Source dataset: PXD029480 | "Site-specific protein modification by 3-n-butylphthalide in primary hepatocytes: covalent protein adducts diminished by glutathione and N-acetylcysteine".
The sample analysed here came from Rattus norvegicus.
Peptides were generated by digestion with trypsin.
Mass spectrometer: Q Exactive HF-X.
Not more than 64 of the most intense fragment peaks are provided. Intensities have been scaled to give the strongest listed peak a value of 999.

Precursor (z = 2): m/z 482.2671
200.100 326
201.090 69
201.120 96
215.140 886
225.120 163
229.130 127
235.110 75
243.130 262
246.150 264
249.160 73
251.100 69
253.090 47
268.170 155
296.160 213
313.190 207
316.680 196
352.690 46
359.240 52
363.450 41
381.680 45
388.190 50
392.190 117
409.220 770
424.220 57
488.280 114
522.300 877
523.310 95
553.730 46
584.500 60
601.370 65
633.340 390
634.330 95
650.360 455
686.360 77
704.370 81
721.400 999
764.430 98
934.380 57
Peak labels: 409.220 is y3, 522.300 is y4, 650.360 is y5, 721.400 is y6, 243.130 is b2, 229.130 is y2-17, 392.190 is y3-17, 633.340 is y5-17, 704.370 is y6-17, 352.690 is y6-17(2+), 225.120 is b2-18, 296.160 is b3-18, 424.220 is b4-18, 215.140 is a2
Assignment: ELAQIYAR
How sure: almost certain, 99%
Theoretical neutral mass: 962.5185 Da | Cleavages seen: 4 of 7 | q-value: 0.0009 | Species: Rattus norvegicus | Observed mass: 962.520 Da